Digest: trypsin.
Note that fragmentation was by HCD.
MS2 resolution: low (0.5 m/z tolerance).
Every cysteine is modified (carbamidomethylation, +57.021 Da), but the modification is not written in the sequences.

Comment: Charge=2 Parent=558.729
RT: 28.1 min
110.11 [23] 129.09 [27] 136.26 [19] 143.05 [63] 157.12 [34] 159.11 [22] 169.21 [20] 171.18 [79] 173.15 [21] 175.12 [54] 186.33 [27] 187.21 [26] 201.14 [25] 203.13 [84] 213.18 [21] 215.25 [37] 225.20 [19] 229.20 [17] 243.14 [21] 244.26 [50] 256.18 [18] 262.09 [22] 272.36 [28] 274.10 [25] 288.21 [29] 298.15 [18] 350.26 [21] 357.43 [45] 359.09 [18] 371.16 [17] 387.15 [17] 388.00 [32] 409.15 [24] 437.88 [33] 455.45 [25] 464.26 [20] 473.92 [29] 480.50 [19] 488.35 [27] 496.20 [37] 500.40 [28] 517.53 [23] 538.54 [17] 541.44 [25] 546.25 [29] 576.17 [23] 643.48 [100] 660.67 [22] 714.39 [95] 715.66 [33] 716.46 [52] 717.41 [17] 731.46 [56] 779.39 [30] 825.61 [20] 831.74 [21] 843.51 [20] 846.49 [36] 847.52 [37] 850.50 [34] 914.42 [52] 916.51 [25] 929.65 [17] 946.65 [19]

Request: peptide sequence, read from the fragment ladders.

The precursor at m/z 558.729 with charge 2+ has a neutral mass of 1115.443 Da.

y series, C-terminal residue first, counted from water plus a proton (19.018):
y2 262.09: +243.07 = maybe D + K/Q, or E + N, or G + W, or R + S; order not shown
y3 409.15: +147.06 = possibly F, or M(+15.99)
y4 496.20: +87.05 = S
y5 643.48: +147.28 = F
y6 714.39: +70.91 = A
y7 843.51: +129.12 = E
y8 914.42: +70.91 = A
Gap from the last y ion to MH+: 202.03 = maybe A + M, or D + S, or T + T; order not shown

Starting from a proton (1.007), the b series reads from the N-terminus:
b2 203.13: +202.12 = maybe A + M, or D + S, or T + T; order not shown
b3 274.10: +70.97 = A

Partial sequence: {202.12}AEAFS{147.06}{243.07}.

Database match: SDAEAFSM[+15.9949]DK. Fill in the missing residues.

202.12 Da is SD, whose residues add up to 202.059.
147.06 Da is M[+15.9949], whose residues add up to 147.035.
243.07 Da is DK, whose residues add up to 243.122.
Whole peptide: calculated 1115.444 Da, measured 1115.443.

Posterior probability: 0.99
Peak identities: y2 at 262.09, y3 at 409.15, y4 at 496.20, y5 at 643.48, y6 at 714.39, y7 at 843.51, y8 at 914.42, b2 at 203.13, b3 at 274.10, b3-H2O at 256.18, a2 at 175.12